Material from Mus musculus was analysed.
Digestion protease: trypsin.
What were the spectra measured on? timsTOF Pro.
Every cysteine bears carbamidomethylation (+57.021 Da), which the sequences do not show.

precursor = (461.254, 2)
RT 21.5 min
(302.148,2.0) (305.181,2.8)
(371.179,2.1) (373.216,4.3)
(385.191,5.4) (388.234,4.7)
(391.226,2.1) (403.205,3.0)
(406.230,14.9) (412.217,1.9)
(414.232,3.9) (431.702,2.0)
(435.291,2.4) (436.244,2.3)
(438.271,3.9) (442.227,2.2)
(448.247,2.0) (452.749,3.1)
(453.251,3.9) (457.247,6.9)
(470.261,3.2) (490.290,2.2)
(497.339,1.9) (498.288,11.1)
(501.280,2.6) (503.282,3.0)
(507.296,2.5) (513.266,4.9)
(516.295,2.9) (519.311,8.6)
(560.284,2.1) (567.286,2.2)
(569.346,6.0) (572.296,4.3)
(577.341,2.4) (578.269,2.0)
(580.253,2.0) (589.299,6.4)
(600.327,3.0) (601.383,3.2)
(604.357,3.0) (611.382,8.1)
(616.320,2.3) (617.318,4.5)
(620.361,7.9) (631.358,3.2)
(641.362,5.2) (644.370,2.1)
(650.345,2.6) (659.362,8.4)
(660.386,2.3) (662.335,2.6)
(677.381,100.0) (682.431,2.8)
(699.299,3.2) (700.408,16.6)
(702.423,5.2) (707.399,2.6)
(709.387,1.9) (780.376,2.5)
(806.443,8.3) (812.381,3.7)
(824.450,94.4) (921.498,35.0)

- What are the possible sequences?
  PFGTITSAK [0.99]

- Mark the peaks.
  677.381  y7
824.450  y8
921.498  prec
406.230  y4
519.311  y5
659.362  y7-H2O
806.443  y8-H2O
620.361  y6
385.191  b4-H2O
617.318  b6
452.749  prec-NH3++
305.181  y3
302.148  b3

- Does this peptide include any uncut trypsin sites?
  It has none.

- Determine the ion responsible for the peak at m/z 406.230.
  m/z 406.230 represents y4, namely the last 4 residues (TSAK), charge 1+.

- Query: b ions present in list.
  b3 and b6.

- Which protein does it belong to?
  Polyadenylate-binding protein 1 (Pabpc1, P29341), residues 316 to 324 (other genes whose proteins hold it: 1).